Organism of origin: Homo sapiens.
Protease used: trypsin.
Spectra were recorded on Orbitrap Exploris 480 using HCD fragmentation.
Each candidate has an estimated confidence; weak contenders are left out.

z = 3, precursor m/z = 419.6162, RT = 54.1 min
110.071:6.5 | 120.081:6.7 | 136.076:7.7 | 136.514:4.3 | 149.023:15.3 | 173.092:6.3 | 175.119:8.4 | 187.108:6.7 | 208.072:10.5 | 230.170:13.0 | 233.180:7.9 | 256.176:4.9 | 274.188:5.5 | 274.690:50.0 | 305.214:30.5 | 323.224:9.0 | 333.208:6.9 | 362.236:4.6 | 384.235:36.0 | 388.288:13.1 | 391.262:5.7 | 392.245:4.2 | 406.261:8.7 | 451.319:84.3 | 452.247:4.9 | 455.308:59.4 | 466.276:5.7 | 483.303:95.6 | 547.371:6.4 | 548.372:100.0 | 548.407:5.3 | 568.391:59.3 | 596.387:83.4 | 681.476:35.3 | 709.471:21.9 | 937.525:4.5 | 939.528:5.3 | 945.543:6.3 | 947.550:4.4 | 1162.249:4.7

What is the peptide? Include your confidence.
RVQVILPK(+304.21)
Confidence: 99%
Next best: none found

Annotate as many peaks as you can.
120.08	b2-NH3 2+
256.18	b2
274.69	y2 2+
305.21	intact tag
384.24	b3
451.32	y1
455.31	a4
466.28	b4-NH3
483.30	b4
548.37	y2
568.39	a5
596.39	b5
681.48	a6
709.47	b6

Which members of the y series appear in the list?
y1 and y2.

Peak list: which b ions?
b2, b3, b4, b5 and b6.

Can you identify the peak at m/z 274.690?
m/z 274.690 represents y2 2+, namely the last 2 residues (PK), charge 2+.

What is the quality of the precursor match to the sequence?
The calculated value is m/z 419.6173, and the resulting error is -2.6 ppm.